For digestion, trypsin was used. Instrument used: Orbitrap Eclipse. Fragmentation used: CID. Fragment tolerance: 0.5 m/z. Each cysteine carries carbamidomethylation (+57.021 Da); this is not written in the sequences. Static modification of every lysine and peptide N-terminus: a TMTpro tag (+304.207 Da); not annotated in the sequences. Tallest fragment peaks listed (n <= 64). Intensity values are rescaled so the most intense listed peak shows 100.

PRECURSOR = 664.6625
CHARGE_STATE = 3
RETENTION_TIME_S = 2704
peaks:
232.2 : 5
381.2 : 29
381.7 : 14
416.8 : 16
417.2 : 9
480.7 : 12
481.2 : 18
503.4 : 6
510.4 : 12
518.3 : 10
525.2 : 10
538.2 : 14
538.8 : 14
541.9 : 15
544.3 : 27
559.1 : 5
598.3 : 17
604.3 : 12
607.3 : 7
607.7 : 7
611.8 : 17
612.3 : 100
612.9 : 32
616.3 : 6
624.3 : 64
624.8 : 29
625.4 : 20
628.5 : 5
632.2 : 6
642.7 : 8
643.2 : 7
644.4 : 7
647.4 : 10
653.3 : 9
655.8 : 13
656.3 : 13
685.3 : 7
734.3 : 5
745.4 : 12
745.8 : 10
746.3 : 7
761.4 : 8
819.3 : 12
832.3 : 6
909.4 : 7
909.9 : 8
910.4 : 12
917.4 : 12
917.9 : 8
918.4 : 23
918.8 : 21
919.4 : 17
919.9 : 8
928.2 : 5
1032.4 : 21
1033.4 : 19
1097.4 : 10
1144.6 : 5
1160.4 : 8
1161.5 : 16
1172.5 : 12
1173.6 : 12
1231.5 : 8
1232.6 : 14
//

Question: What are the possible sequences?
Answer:
1) GYVHAQDGDLEQAER (prob. 99%)

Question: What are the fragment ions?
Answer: 624.3 b3 or b9(2+), 381.2 b4(2+), 1032.4 y9, 416.8 b5(2+), 538.2 b7(2+), 917.4 y8, 745.4 y6, 480.7 b6(2+), 525.2 b2, 745.8 b11(2+), 1160.4 y10, 1231.5 y11, 761.4 b4, 685.3 y12(2+), 909.4 b14(2+), 632.2 y5, 503.4 y4, 832.3 b5, 616.3 y11(2+), 734.3 y13(2+)

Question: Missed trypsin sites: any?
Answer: The peptide contains none.

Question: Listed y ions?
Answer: y4, y5, y6, y8, y9, y10, y11, y12 and y13.